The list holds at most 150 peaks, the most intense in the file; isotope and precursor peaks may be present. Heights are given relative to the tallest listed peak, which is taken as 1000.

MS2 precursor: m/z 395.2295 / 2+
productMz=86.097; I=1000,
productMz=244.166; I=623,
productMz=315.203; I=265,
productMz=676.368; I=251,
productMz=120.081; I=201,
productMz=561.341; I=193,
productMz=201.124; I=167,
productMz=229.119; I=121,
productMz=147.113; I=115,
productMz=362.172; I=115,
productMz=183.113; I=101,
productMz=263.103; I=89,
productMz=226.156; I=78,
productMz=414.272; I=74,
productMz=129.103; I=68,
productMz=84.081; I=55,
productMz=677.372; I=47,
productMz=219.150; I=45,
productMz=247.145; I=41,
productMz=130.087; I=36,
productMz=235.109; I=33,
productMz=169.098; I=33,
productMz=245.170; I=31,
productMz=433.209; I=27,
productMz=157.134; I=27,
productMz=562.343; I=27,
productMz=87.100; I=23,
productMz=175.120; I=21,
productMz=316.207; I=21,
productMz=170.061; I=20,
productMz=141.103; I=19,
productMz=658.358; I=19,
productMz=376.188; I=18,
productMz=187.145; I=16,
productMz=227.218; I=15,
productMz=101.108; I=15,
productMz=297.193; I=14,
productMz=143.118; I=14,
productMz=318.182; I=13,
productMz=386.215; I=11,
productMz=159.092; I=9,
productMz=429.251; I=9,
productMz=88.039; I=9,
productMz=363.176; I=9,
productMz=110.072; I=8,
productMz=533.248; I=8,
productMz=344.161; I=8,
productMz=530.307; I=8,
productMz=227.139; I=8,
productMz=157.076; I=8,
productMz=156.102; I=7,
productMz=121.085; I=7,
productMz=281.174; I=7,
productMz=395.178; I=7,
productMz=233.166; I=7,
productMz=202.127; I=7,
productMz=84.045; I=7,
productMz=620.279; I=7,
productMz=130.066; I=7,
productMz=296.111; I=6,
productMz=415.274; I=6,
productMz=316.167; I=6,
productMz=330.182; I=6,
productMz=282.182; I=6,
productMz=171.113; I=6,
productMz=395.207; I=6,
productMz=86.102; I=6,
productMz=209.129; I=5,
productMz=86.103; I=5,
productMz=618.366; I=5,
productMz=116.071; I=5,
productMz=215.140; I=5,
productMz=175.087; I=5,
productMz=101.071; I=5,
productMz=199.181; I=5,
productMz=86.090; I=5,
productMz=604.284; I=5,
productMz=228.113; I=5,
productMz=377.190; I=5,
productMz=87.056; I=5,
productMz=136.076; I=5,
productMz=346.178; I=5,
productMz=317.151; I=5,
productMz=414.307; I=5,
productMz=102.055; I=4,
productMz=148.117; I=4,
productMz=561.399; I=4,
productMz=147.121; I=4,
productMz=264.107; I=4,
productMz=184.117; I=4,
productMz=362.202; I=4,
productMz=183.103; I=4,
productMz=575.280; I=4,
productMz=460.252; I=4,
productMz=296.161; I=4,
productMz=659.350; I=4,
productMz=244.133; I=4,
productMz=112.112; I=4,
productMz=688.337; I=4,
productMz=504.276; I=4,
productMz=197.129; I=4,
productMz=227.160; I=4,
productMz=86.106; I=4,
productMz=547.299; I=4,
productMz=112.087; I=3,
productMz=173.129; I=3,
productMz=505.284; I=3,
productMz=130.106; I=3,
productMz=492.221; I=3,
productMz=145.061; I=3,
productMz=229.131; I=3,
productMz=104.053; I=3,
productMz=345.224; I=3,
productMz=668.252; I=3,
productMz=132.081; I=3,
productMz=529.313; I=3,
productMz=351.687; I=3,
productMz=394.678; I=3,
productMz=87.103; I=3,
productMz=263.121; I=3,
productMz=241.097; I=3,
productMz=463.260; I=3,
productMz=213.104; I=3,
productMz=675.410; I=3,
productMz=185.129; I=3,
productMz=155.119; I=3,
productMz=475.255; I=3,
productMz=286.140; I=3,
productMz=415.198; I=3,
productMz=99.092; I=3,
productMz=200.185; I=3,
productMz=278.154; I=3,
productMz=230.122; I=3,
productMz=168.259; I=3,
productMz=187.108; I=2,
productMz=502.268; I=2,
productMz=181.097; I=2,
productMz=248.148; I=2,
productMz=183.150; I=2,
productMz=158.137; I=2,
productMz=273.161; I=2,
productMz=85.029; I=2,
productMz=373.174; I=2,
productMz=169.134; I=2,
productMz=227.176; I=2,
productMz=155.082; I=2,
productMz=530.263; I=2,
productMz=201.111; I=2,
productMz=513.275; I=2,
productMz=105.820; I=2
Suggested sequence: LDFVAPK
P(correct): 0.99
Formula: C38H60N8O10
Monoisotopic mass: 788.4432 Da
Explained intensity: 86%
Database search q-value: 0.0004
Precursor neutral mass: 788.444 Da
Explained peaks: imm L/I at 86.097 | y2 at 244.166 | y3 at 315.203 | y6 at 676.368 | imm F at 120.081 | y5 at 561.341 | a2 at 201.124 | b2 at 229.119 | y1 at 147.113 | internal DFV at 362.172 | internal DF at 263.103 | y2-H2O at 226.156 | y4 at 414.272 | y1-H2O at 129.103 | imm K-NH3 at 84.081 | y6 isotope at 677.372 | internal FV-CO at 219.150 | internal FV at 247.145 | y1-NH3 at 130.087 | internal DF-CO at 235.109 | internal AP at 169.098 | y2 isotope at 245.170 | internal DFVA at 433.209 | y5 isotope at 562.343 | y3 isotope at 316.207 | internal AP-CO at 141.103 | y6-H2O at 658.358 | b3 at 376.188 | imm K at 101.108 | y3-H2O at 297.193 | internal VA-CO at 143.118 | internal FVA at 318.182 | imm D at 88.039 | internal DFV isotope at 363.176 | y2-NH3 at 227.139 | imm F isotope at 121.085 | y5++ at 281.174 | a2 isotope at 202.127 | y4 isotope at 415.274 | internal VA at 171.113 | b3 isotope at 377.190 | y1 isotope at 148.117 | internal DF isotope at 264.107 | y2-H2O isotope at 227.160 | y1-H2O isotope at 130.106 | b4 at 475.255 | b2 isotope at 230.122 | internal FV isotope at 248.148

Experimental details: Derived from Danio rerio. Enzyme used for proteolysis: trypsin. Precursors were fragmented using HCD.